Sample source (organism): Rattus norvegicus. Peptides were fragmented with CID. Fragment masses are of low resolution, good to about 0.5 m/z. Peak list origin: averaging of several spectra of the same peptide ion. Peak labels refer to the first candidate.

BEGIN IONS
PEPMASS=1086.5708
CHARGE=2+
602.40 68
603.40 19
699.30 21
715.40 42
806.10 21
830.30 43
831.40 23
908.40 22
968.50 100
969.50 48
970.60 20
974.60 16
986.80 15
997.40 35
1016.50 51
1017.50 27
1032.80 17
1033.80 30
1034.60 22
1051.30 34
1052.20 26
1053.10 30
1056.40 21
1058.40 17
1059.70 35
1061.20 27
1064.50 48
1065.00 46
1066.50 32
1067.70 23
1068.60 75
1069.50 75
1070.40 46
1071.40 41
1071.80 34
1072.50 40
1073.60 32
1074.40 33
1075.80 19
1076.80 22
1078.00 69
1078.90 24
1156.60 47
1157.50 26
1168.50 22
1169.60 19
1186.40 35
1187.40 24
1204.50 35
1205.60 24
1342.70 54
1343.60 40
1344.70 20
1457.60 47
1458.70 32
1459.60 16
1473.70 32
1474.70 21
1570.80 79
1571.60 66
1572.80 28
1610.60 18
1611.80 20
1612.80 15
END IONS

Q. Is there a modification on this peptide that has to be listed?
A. No, none.

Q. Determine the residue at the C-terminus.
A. K = lysine.

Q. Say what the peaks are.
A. y5 at 602.40, y5 isotope at 603.40, b6 at 699.30, y6 at 715.40, y14 2+ at 806.10, b7 at 830.30, b7 isotope at 831.40, y9 at 968.50, y9 isotope at 969.50, b8 at 1016.50, b8 isotope at 1017.50, y10 at 1069.50, y10 isotope at 1070.40, y11 at 1156.60, y11 isotope at 1157.50, b10 at 1204.50, b10 isotope at 1205.60, y12 at 1342.70, y12 isotope at 1343.60, b13 at 1457.60, b13 isotope at 1458.70, y13 at 1473.70, y13 isotope at 1474.70, b14 at 1570.80

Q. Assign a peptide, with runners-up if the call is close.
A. ISTFLHMWSTPGVLPVQMK
Confidence in the match: 0.99

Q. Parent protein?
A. Solute carrier family 41 member 3 (Slc41a3, Q3SWT5), residues 311 to 329.